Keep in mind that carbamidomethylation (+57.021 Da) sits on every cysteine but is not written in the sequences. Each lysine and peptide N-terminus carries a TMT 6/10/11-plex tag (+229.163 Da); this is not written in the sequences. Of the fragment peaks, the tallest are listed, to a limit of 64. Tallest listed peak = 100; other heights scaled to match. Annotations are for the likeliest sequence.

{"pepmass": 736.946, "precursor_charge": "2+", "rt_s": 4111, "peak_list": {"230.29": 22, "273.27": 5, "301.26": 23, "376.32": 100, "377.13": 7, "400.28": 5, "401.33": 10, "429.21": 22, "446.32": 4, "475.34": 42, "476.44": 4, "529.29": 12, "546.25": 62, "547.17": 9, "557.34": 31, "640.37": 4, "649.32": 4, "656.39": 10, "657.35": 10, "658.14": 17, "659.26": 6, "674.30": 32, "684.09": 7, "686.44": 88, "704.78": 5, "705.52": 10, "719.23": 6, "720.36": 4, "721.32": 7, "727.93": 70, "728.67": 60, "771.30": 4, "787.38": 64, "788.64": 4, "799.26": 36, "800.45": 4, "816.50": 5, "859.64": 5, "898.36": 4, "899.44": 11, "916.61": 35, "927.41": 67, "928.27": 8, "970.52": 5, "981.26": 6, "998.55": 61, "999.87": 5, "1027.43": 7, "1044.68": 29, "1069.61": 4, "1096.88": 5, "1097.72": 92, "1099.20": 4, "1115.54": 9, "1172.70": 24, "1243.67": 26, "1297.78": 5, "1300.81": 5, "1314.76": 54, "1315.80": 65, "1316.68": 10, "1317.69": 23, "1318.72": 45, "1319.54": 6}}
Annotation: 376.32: y1, 475.34: y2, 546.25: y3, 674.30: y4, 787.38: y5, 916.61: y6, 1044.68: y7, 1172.70: y8, 301.26: b1, 429.21: b2, 557.34: b3, 686.44: b4, 799.26: b5, 927.41: b6, 998.55: b7, 1097.72: b8, 656.39: y4-H2O, 657.35: y4-NH3, 273.27: a1, 401.33: a2, 970.52: a7, 1069.61: a8, 529.29: a3 or y3-NH3, 899.44: a6 or y6-NH3, 727.93: p-H2O(2+), 377.13: y1 iso1, 476.44: y2 iso1, 547.17: y3 iso1, 800.45: b5 iso1, 928.27: b6 iso1
Ranking:
1. AQQELQAVK (prob. 99%)
Mods: only the fixed ones
Matched intensity: 68%
Cleavages seen: 8 of 8
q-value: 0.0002
Protein: Uncharacterized protein (PAPYR_11871, A0ABQ8U8E3)
Position in protein: 399-407
Species: Paratrimastix pyriformis
Observed mass: 1471.877 Da

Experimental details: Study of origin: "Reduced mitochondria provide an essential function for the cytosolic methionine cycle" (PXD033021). Sample: Paratrimastix pyriformis. Experimental condition: material: cells; tmt channels: differential centrifugation subcellular fractions (LOPIT). Peptides were generated by digestion with trypsin. Setup: Orbitrap Fusion, CID. Expect fragment mass errors of up to 0.5 m/z.